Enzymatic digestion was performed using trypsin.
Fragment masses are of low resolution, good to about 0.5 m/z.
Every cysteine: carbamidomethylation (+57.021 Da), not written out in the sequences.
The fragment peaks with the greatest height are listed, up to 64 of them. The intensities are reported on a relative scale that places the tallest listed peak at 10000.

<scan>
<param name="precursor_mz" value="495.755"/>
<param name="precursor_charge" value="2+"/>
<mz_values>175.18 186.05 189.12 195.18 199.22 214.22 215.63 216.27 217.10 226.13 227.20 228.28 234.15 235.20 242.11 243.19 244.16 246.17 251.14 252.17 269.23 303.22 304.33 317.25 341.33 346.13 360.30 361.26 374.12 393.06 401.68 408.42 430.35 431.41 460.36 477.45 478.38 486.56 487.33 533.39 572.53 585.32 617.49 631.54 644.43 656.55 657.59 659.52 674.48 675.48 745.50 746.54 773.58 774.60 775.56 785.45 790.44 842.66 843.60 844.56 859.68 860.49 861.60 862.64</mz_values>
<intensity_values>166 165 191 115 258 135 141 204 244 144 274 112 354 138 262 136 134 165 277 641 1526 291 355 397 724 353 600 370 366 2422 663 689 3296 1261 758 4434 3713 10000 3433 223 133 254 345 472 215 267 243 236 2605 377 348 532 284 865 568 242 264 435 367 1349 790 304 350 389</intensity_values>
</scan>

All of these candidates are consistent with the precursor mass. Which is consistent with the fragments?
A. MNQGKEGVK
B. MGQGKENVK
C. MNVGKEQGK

MGQGKENVK, labeled B. The counts of b and y ions that match are 10 for A, 14 for B and 7 for C.

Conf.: 0.99
Ion assignments: b3 (317.25); y3 (360.30); y7-H2O^2+ (393.06); y8^2+ (430.35); precursor-H2O^2+ (486.56); y5 (617.49); b6 (631.54); y6-H2O (656.55); y6 (674.48); y6 M+1 (675.48); b7 (745.50); b8 (844.56); y8 (859.68); y8 M+1 (860.49)